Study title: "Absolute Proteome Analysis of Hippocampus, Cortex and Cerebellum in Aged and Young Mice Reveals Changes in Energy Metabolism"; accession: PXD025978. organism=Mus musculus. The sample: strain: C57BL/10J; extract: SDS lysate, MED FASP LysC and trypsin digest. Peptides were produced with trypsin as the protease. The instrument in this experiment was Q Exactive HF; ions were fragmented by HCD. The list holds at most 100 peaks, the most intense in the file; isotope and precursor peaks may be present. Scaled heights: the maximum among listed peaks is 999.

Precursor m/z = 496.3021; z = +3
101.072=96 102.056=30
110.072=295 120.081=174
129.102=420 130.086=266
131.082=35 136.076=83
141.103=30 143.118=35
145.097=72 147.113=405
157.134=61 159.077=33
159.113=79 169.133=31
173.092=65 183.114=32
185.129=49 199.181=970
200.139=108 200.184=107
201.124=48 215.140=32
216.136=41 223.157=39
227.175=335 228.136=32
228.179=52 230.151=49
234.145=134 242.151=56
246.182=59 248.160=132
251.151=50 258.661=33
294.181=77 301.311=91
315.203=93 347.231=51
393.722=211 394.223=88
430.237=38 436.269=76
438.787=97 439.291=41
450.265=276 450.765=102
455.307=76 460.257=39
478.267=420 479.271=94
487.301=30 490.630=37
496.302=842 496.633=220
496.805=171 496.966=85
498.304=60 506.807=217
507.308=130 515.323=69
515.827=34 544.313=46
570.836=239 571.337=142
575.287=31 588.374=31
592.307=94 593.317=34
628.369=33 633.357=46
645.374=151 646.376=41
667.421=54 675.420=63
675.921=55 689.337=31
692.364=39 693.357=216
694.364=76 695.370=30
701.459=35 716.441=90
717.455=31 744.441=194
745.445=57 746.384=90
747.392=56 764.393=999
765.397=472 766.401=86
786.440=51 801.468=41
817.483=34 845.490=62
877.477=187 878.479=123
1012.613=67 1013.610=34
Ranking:
1. HLRHLEILQLSK, 0.99
Modifications: none | Molecular formula: C67H115N21O17 | Monoisotopic mass: 1485.8780 Da | Error: +4.4 ppm | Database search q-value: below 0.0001 | Source protein: Leucine-rich repeat-containing protein 4B (Lrrc4b, P0C192) | Protein positions: 110-121 | Protein's organism: Mus musculus | Neutral mass: 1485.884 Da | Order taken from the database: R3-H4, L5-E6
Annotation: 101.072 -> imm Q | 102.056 -> imm E | 110.072 -> imm H | 129.102 -> y1-H2O | 130.086 -> y1-NH3 | 147.113 -> y1 | 216.136 -> y2-H2O | 223.157 -> a2 | 234.145 -> y2 | 251.151 -> b2 | 347.231 -> y3 | 393.722 -> b6++ | 394.223 -> b6++ isotope | 450.265 -> b7++ | 450.765 -> b7++ isotope | 490.630 -> precursor-NH3+++ | 496.302 -> precursor+++ | 496.633 -> precursor+++ isotope | 496.966 -> precursor+++ 2nd isotope | 506.807 -> b8++ | 507.308 -> b8++ isotope | 544.313 -> b4 | 570.836 -> b9++ | 571.337 -> b9++ isotope | 588.374 -> y5 | 675.420 -> y11++ | 675.921 -> y11++ isotope | 701.459 -> y6 | 786.440 -> b6 | 1012.613 -> b8 | 1013.610 -> b8 isotope